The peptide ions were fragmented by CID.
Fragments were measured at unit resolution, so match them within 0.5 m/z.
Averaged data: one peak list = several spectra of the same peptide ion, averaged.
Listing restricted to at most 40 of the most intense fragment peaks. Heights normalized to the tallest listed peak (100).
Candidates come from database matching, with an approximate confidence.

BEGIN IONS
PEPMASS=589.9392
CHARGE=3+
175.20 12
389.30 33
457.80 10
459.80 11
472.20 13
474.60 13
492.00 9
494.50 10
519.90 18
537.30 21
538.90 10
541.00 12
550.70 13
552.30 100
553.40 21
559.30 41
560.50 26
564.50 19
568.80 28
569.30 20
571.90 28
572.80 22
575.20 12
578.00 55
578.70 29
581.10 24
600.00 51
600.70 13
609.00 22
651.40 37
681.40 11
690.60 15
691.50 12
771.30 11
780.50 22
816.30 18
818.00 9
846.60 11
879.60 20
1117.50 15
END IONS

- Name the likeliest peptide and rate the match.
  VKEDQEDGSEVYVDR - secure, 99%

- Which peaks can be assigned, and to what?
  552.30: y4 | 600.00: b11-H2O 2+ | 559.30: b10 2+ | 651.40: y5 | 389.30: y3 | 780.50: y6 | 609.00: b11 2+ | 553.40: y4 13C | 690.60: b12 2+ | 1117.50: b10 | 472.20: b4 | 175.20: y1 | 681.40: b12-H2O 2+ | 771.30: y13 2+

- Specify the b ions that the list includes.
  b4, b10, b11 and b12.

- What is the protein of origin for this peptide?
  RNA polymerase II subunit A C-terminal domain phosphatase (fcp1, Q9P376), residues 46 to 60.

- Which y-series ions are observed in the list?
  y1, y3, y4, y5, y6 and y13.